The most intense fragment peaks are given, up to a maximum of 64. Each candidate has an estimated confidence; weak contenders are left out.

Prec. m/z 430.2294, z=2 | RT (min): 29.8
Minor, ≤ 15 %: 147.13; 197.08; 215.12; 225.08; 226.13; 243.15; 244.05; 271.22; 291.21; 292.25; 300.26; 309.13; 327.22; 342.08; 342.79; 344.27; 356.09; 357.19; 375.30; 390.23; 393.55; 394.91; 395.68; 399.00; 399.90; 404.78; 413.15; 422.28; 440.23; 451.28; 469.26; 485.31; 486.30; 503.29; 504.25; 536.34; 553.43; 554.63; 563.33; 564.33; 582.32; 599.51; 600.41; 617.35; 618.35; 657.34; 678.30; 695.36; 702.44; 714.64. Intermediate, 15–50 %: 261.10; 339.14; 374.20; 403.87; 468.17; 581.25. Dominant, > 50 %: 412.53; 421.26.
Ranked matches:
- ELNEINK	0.99
Modifications: none
Chemical formula: C36H62N10O14
Monoisotopic mass: 858.4447 Da
Cleavages seen: 5 of 6
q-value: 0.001
Residues whose order the peaks leave open: E1-L2
Identified fragments: {"y1": 147.13, "b2-H2O": 225.08, "y2-NH3": 244.05, "y2": 261.10, "y5++": 309.13, "b3-H2O": 339.14, "y3": 374.20, "y3 isotope": 375.30, "precursor-H2O++": 421.26, "b4-H2O": 468.17, "y4-H2O": 485.31, "y4": 503.29, "y4 isotope": 504.25, "b5-H2O": 581.25, "y5": 617.35, "y5 isotope": 618.35, "b6-H2O": 695.36}

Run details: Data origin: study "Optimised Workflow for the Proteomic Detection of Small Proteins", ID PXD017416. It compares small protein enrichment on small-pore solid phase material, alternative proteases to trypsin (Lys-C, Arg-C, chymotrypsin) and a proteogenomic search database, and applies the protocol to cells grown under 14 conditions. Recorded for this sample: organism: Bacillus subtilis; strain: 168 trp+; material: cells; extract: Arg-C digest; method: LTQ Orbitrap Elite, CID. Protease: trypsin. Fragmentation by CID. The fragment scans are low resolution (about ±0.5 m/z).